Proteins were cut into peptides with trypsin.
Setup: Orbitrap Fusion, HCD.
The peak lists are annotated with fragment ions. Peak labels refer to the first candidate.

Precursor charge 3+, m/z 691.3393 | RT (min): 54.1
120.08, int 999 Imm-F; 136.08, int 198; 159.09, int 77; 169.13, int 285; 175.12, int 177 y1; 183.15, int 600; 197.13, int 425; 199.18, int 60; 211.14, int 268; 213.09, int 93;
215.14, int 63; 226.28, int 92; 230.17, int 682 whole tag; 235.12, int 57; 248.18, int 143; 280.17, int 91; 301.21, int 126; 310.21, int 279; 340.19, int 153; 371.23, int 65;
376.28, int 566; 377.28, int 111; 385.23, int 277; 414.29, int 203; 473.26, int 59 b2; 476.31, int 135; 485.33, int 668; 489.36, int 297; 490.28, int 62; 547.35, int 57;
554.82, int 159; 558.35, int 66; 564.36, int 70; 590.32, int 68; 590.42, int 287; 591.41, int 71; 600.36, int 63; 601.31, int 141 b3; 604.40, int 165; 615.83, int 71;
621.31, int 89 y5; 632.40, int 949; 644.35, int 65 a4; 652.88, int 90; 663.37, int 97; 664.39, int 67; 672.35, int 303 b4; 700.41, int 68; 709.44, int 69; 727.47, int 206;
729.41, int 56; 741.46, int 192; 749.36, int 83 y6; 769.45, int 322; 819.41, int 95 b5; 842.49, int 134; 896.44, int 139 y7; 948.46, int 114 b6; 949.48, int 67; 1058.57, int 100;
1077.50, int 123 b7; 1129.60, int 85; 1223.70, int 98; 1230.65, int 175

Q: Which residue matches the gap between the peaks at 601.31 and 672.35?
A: The difference is 71.04, which corresponds to alanine (A), residue mass 71.04.

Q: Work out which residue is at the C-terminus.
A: That is arginine (R).

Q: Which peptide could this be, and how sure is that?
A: [TMT6plex]-NEQAFEEVFQNANFR
P(correct): 0.99
Other candidates: none

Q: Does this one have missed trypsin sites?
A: Count: 0.

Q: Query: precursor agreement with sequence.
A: Theoretical m/z 691.3393; mass error -0.1 ppm.